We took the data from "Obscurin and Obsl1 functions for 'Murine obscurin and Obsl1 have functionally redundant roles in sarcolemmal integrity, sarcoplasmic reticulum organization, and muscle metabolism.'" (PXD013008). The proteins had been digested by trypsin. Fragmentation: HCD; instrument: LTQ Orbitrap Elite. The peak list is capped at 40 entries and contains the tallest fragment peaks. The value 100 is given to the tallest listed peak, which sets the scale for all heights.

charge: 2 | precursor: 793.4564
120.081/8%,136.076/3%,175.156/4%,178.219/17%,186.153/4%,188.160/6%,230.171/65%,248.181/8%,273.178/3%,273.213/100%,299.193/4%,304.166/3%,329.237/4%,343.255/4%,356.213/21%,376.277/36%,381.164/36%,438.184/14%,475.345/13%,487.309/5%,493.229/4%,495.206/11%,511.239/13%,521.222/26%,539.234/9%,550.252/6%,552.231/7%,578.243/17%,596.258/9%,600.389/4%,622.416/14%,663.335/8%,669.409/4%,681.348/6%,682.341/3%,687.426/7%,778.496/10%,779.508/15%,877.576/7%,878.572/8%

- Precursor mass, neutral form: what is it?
  Applying (m/z − 1.00728) × 2 yields 1584.898 Da.

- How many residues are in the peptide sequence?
  11 residues long.

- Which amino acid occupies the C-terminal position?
  Lysine, symbol K.

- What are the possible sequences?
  {"(tmt)-C(triox)GTGIVGVFVK(tmt)": 0.90}

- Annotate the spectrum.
  376.277: y1 | 475.345: y2 | 622.416: y3 | 778.496: y5 | 877.576: y6 | 381.164: b1 | 438.184: b2 | 539.234: b3 | 596.258: b4 | 487.309: y7-NH3++ | 521.222: b3-H2O | 578.243: b4-H2O | 511.239: a3 | 304.166: int(GVF) | 120.081: F immonium | 230.171: tag ion | 878.572: y6 isotope

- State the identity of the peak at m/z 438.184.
  The ion b2 gives the peak at m/z 438.184; it corresponds to the first 2 residues (CG), charge 1+.

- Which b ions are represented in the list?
  b1, b2, b3 and b4.

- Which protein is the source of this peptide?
  PDZ and LIM domain protein 1 (Pdlim1, O70400), residues 261 to 271.

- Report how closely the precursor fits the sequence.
  The calculated value is m/z 793.4548, and the resulting error is +2.0 ppm.